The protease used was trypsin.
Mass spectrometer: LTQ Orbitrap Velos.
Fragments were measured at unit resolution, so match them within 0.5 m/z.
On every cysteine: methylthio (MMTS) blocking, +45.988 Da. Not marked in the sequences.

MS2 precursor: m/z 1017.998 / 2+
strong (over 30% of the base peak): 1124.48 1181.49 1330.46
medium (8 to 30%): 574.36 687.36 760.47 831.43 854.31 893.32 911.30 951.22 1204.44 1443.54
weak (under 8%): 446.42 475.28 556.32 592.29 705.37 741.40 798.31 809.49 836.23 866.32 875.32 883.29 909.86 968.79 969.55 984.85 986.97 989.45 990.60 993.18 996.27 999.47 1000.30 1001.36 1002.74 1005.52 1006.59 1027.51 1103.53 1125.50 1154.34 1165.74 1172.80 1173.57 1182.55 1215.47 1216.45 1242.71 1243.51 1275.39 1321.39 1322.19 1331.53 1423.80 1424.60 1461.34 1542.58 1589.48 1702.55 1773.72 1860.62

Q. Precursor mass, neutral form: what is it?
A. 2033.981 Da, where the mass equals 2 times (m/z − 1.00728).

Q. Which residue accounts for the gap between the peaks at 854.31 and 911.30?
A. With a residue mass of 57.02, glycine (G) matches the gap of 56.99.

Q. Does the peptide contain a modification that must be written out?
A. No.

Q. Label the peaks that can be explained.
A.
mz,ion
475.28,b_4-H2O
556.32,y_5-H2O
574.36,y_5
592.29,b_5
687.36,b_6-H2O
705.37,b_6
760.47,y_6
831.43,y_7
836.23,b_7-H2O
854.31,b_7
883.29,a_8
893.32,b_8-H2O
909.86,y_16^2
911.30,b_8
1027.51,y_9
1124.48,y_10
1125.50,y_10 isotope
1181.49,y_11
1182.55,y_11 isotope
1204.44,b_11
1275.39,b_12
1330.46,y_12
1331.53,y_12 isotope
1443.54,y_13 or b_13-H2O
1542.58,y_14
1589.48,b_14
1702.55,b_15
1773.72,b_16
1860.62,b_17

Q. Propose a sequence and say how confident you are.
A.
#1 SEFEVLCGPPVAWQIASR (strong)

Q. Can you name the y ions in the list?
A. y5, y6, y7, y9, y10, y11, y12, y14 and y16.

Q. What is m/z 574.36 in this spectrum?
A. The peak at m/z 574.36 is y_5: the last 5 residues (QIASR), charge 1+.

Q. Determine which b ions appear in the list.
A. b5, b6, b7, b8, b11, b12, b14, b15, b16 and b17.

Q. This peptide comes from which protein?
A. Uncharacterized protein (BEMITA_LOCUS8296, A0A9P0CC28), residues 1289 to 1306.